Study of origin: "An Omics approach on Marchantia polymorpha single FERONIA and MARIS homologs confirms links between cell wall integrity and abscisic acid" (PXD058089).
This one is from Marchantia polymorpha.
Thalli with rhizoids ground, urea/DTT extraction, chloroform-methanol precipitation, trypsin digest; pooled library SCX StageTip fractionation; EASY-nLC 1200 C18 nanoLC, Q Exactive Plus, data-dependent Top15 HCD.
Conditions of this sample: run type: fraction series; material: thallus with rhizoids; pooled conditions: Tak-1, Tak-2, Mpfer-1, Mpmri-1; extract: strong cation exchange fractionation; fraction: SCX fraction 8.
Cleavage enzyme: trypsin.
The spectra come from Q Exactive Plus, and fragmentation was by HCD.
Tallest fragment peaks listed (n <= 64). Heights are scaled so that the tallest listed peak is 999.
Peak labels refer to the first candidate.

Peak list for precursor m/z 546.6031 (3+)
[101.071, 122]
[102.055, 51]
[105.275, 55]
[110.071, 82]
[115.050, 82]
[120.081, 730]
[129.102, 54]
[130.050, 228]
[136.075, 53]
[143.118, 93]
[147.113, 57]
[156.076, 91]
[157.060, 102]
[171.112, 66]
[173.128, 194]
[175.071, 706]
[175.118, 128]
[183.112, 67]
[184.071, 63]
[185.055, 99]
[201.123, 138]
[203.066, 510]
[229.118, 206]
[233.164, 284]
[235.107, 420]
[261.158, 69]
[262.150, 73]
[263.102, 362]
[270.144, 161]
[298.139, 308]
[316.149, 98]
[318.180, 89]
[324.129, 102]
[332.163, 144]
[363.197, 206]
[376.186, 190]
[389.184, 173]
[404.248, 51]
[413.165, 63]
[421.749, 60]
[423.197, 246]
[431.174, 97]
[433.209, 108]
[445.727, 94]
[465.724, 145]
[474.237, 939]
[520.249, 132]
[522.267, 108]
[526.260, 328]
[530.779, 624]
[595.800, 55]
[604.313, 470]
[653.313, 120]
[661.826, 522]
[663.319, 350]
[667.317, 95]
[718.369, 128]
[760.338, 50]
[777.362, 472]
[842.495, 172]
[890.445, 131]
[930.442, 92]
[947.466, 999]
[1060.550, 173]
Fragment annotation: 175.118 y1 | 262.150 y2 | 363.197 y3 | 526.260 y4 | 663.319 y5 | 332.163 y5²⁺ | 777.362 y6 | 389.184 y6²⁺ | 890.445 y7 | 445.727 y7²⁺ | 947.466 y8 | 474.237 y8²⁺ | 1060.550 y9 | 530.779 y9²⁺ | 604.313 y10²⁺ | 661.826 y11²⁺ | 718.369 y12²⁺ | 203.066 b2 | 316.149 b3 | 431.174 b4 | 760.338 y6-NH3 | 930.442 y8-NH3 | 465.724 y8-NH3²⁺ | 522.267 y9-NH3²⁺ | 595.800 y10-NH3²⁺ | 653.313 y11-NH3²⁺ | 185.055 b2-H2O | 298.139 b3-H2O | 413.165 b4-H2O | 175.071 a2 | 143.118 int(IG-CO) | 171.112 int(IG) | 173.128 int(SL-CO) | 183.112 int(SL-H2O) | 201.123 int(SL) | 229.118 int(LD) | 233.164 int(FI-CO) | 235.107 int(DF-CO) | 261.158 int(FI) | 263.102 int(DF) | 318.180 int(FIG) | 376.186 int(LDF) | 433.209 int(DFIG) | 110.071 immonium H | 120.081 immonium F | 136.075 immonium Y
Possible peptides: {"DSLDFIGLNHYTSR": "99%"}
Formula: C72H108N20O24
Calculated mass: 1636.7845 Da
Precursor mass error: +1.8 ppm
Bond coverage: 12 of 13
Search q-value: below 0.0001